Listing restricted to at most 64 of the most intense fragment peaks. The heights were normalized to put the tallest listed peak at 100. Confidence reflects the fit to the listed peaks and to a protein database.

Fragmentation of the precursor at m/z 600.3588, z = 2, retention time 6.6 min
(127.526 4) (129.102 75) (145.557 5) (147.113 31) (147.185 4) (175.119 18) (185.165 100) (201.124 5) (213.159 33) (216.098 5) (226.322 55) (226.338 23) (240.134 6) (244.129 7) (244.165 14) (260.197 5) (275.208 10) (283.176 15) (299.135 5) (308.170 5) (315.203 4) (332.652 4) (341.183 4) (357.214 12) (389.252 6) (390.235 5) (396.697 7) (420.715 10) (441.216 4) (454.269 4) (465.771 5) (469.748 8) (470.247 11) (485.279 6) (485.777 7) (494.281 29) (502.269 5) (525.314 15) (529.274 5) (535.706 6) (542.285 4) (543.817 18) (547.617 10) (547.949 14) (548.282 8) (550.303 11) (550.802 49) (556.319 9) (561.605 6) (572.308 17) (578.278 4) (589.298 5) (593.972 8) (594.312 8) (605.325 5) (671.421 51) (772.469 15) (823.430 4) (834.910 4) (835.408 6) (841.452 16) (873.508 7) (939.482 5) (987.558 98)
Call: LVGGTTPGKGGKK
Reliability: 99%
Other possibilities: none
PTMs: none; Elemental formula: C52H94N16O16; Error: -0.3 ppm; Explained intensity: 55%; Backbone bonds with an ion: 9 of 12; Source protein: Succinate--CoA ligase [ADP/GDP-forming] subunit alpha, mitochondrial (Suclg1, P13086); Location: 82-94
Fragment matches:
y1: 147.113
y2: 275.208
y4: 389.252
y7: 671.421
y8: 772.469
y9: 873.508
y10++: 465.771
y11: 987.558
y11++: 494.281
y12++: 543.817
b2: 213.159
y1-H2O: 129.102
y3-NH3: 315.203
y11-H2O++: 485.279
a2: 185.165
int. GGT: 216.098
int. PGK: 283.176
int. PGKGGK: 525.314
y11-H2O++ isotope: 485.777

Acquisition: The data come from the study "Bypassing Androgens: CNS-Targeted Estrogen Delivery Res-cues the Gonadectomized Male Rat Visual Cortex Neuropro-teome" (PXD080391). Taxon: Rattus norvegicus. Visual cortex homogenized in 8 M urea, reduced, alkylated, trypsin digested, C18 cleanup; nanoLC on PepMap Neo C18 with Orbitrap Exploris 480, positive mode, DDA (90 min gradient) and DIA (60 min, variable 8 m/z windows). The sample: strain: Brown Norway; material: visual cortex; treatment: orchiectomy. Proteins were subjected to digestion with trypsin. Mass spectrometer used: Orbitrap Exploris 480.